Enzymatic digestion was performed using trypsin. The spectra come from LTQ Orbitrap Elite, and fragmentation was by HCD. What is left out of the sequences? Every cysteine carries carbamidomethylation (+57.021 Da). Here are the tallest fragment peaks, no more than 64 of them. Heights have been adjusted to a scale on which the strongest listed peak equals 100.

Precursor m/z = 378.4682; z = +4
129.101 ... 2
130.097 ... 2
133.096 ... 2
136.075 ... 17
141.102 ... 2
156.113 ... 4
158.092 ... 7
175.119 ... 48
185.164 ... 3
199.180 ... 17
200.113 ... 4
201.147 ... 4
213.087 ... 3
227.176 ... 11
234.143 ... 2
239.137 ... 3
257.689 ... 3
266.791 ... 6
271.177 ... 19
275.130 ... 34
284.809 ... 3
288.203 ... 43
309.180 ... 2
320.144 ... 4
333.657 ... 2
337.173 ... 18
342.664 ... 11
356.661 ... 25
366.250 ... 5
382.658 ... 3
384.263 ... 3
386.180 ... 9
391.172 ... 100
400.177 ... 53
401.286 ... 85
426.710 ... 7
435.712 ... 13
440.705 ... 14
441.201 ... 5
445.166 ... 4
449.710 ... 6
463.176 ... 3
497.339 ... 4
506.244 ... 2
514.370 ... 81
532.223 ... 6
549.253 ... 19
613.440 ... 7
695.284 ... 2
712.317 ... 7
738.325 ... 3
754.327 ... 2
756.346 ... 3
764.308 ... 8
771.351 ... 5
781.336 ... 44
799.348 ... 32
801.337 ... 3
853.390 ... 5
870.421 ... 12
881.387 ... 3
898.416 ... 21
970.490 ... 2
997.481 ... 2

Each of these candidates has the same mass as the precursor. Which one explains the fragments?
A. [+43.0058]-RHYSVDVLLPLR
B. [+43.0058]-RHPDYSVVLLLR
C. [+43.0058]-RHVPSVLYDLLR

B, that is, [+43.0058]-RHPDYSVVLLLR.

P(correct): 85%
Identified fragments: 136.08 Y immonium, 158.09 y(1)-NH3, 175.12 y(1), 199.18 LL-CO internal, 200.11 b(1), 201.15 y(3) 2+, 213.09 PD internal, 227.18 LL internal, 257.69 y(4) 2+, 271.18 y(2)-NH3, 275.13 b(4) 2+, 288.20 y(2), 309.18 a(2), 320.14 b(2)-NH3, 337.17 b(2), 356.66 b(5) 2+, 384.26 y(3)-NH3, 391.17 b(6)-H2O 2+, 400.18 b(6) 2+, 401.29 y(3), 440.71 b(7)-H2O 2+, 441.20 b(7)-NH3 2+, 449.71 b(7) 2+, 497.34 y(4)-NH3, 514.37 y(4), 532.22 b(4)-NH3, 549.25 b(4), 613.44 y(5), 695.28 b(5)-NH3, 712.32 b(5), 771.35 a(6), 781.34 b(6)-H2O, 799.35 b(6), 870.42 a(7), 881.39 b(7)-NH3, 898.42 b(7), 997.48 b(8)